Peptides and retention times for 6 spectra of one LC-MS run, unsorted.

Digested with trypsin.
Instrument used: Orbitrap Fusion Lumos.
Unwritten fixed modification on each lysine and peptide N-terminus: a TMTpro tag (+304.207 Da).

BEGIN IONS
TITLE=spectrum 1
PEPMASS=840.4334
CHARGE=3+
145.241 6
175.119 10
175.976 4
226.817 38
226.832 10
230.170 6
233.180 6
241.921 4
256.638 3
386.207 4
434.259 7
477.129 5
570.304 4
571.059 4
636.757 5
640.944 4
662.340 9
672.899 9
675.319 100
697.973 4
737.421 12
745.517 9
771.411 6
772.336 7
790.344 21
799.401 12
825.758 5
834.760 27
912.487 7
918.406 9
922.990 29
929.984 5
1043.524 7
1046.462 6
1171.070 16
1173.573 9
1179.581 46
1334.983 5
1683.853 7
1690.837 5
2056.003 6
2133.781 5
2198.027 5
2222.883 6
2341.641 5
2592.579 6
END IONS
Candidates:
* ENNHLKEQQN(deam)GWQER - 0.99
Identified fragments:
- y5, 675.319
- b10++, 922.990
- p-NH3+++, 834.760
- y6, 790.344
- b4, 799.401
- b7++, 737.421
- y1, 175.119
- b3, 662.340
- y7, 918.406
- b6++, 672.899
- y6-H2O, 772.336
- b5, 912.487
- y14++, 1043.524
- b1, 434.259
- a4, 771.411
- y8, 1046.462
RT: 38.9 min

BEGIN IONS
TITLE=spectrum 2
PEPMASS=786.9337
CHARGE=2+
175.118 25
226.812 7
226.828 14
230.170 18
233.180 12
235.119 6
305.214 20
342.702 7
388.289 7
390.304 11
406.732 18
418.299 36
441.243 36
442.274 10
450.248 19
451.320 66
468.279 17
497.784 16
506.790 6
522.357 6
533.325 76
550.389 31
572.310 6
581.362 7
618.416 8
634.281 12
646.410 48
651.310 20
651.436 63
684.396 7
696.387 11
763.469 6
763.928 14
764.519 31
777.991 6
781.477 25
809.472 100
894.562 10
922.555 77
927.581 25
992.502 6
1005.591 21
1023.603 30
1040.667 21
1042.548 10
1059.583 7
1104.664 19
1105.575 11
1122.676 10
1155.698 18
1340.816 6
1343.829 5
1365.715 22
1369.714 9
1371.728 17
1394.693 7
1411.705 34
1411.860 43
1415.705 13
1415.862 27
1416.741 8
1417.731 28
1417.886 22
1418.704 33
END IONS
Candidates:
* YLS(fo)LLPYTDR - 0.90
Identified fragments:
- b4, 809.472
- b5, 922.555
- a4, 781.477
- y1, 175.118
- whole tag, 305.214
- y5, 651.310
- b1, 468.279
- y5-NH3, 634.281
- b3, 696.387
- a5, 894.562
- b2, 581.362
- y8, 992.502
RT: 83.7 min

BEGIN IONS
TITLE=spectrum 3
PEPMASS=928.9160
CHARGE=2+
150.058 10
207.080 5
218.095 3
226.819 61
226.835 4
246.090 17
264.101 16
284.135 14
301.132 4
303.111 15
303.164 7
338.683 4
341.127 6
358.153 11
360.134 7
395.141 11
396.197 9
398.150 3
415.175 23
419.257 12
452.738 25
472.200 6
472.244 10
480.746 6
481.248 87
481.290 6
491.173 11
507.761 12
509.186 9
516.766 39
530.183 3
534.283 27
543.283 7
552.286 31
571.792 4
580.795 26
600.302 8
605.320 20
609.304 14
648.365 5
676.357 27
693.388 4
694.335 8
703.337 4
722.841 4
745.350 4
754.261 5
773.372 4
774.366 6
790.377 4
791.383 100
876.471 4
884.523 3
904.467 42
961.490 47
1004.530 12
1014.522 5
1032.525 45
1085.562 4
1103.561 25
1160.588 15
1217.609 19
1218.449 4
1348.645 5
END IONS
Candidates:
* NDAADLGAAGGMGGMGGM - 0.99
Identified fragments:
- b5, 791.383
- b7, 961.490
- b8, 1032.525
- b6, 904.467
- b2, 534.283
- b4, 676.357
- b9, 1103.561
- b3, 605.320
- b11, 1217.609
- y3-H2O, 246.090
- y3, 264.101
- int. GGMG, 303.111
- b10, 1160.588
- a8, 1004.530
- b1, 419.257
- y4, 395.141
- y1, 150.058
- y6, 509.186
- b8-H2O, 1014.522
- a4, 648.365
- b12, 1348.645
- y9, 754.261
- y2, 207.080
- b5-H2O, 773.372
- b9-H2O, 1085.562
- a6, 876.471
RT: 69.3 min

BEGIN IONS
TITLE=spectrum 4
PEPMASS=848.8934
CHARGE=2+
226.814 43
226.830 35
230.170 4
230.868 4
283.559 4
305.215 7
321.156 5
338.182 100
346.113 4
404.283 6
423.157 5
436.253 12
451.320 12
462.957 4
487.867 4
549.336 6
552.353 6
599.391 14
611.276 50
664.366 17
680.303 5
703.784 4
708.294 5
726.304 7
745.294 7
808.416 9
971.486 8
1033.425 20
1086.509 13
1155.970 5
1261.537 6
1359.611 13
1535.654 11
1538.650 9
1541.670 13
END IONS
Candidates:
* MLDSGYN(deam)SADYR - 0.99
Identified fragments:
- y2, 338.182
- y5, 611.276
- y9, 1033.425
- b3, 664.366
- b10, 1359.611
- b7, 1086.509
- b1, 436.253
- b5, 808.416
- b6, 971.486
- whole tag, 305.215
- y6, 726.304
- b2, 549.336
- y11, 1261.537
- y2-NH3, 321.156
- y6-H2O, 708.294
RT: 55.9 min

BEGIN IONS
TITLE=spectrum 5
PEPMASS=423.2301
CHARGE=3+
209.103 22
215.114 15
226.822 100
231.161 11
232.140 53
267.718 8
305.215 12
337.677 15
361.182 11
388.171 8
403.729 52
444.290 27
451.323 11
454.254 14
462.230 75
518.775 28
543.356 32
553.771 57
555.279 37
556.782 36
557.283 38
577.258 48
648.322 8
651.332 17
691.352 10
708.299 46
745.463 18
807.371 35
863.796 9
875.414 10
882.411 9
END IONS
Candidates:
* RVMDTEGR - 0.99
Identified fragments:
- y4, 462.230
- y2, 232.140
- b4++, 403.729
- y5, 577.258
- y6, 708.299
- y7, 807.371
- b2-NH3, 543.356
- b6++, 518.775
- y2-NH3, 215.114
- b5++, 454.254
- whole tag, 305.215
- b1++, 231.161
- y3, 361.182
RT: 29.2 min

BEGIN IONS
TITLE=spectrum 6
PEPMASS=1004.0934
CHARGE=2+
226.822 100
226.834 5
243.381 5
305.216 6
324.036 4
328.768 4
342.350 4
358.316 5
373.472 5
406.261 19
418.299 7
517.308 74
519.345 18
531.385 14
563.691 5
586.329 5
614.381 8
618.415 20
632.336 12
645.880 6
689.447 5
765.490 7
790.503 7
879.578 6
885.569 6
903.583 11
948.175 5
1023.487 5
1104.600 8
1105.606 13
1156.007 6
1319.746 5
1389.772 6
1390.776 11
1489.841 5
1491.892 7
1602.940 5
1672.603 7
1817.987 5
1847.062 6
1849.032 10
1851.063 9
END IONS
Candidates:
* TLVATLPVYLN(deam)ALTGR - 0.99
Identified fragments:
- y5, 517.308
- b3, 618.415
- b1, 406.261
- b2, 519.345
- y6, 632.336
- b6, 903.583
- y10, 1104.600
- b5, 790.503
- y13, 1389.772
- b6-H2O, 885.569
- whole tag, 305.216
- b4, 689.447
RT: 88.4 min